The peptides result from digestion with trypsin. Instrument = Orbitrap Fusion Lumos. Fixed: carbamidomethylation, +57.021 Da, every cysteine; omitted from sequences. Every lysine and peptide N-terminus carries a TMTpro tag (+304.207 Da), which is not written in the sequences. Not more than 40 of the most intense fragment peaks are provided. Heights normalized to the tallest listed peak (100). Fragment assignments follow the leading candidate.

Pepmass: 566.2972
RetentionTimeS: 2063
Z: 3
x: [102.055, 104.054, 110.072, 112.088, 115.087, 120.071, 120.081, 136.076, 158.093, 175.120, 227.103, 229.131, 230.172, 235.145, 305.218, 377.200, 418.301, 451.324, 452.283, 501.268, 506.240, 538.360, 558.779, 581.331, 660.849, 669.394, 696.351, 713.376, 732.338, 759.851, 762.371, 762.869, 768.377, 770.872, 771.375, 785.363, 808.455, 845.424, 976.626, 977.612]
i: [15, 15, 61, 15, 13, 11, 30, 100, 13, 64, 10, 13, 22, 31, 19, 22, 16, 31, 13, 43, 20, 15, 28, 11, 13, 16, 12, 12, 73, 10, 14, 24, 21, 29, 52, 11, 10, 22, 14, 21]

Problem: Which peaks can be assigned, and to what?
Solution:
175.12 → y1 +R
377.20 → y3 +MA
506.24 → y4 +E
732.34 → y6 +PE
845.42 → y7 +L
501.27 → y8²⁺ +R
558.78 → y9²⁺ +D
452.28 → b1 +F
581.33 → b2 +E
696.35 → b3 +D
660.85 → b8²⁺
158.09 → y1-NH3
229.13 → y2-NH3
102.06 → imm. E
104.05 → imm. M
112.09 → imm. R-NH3
120.08 → imm. F
305.22 → whole tag

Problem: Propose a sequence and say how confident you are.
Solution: FEDRLPEEMAR [0.99]

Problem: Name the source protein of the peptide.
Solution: Serine/threonine-protein kinase MRCK alpha (Cdc42bpa, Q3UU96), residues 169 to 179.